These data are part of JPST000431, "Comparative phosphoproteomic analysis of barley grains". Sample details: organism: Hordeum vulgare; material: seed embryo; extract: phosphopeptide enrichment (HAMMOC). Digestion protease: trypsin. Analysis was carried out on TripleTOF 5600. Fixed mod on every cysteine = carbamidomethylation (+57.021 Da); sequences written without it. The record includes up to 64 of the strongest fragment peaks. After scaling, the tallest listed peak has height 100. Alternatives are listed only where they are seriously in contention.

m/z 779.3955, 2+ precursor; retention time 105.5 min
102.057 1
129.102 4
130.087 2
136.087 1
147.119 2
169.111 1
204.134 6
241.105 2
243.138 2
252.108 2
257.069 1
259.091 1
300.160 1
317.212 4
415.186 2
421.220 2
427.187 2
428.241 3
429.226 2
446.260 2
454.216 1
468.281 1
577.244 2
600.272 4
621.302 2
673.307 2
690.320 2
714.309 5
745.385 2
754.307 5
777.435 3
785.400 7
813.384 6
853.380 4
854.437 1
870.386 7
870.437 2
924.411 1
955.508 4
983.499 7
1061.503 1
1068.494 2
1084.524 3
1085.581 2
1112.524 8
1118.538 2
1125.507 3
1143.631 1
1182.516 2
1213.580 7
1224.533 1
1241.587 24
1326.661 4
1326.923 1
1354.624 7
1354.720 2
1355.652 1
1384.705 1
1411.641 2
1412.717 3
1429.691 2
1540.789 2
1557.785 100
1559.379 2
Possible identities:
* REEGQGGVGLEEIGK, probability 0.99
Chemical formula: C64H108N20O25 | Calculated monoisotopic mass: 1556.7794 Da | Precursor error: -1.9 ppm | Neutral mass: 1556.776 Da
Peak annotations: 129.10 [y1-H2O]; 130.09 [y1-NH3]; 204.13 [y2]; 317.21 [y3]; 415.19 [b3]; 427.19 [b9-NH3^2]; 429.23 [y4-NH3]; 446.26 [y4]; 600.27 [b5]; 621.30 [b12^2]; 714.31 [b7]; 813.38 [b8]; 853.38 [b9-NH3]; 983.50 [b10]; 1112.52 [b11]; 1213.58 [a12]; 1224.53 [b12-NH3]; 1241.59 [b12]; 1557.79 [precursor]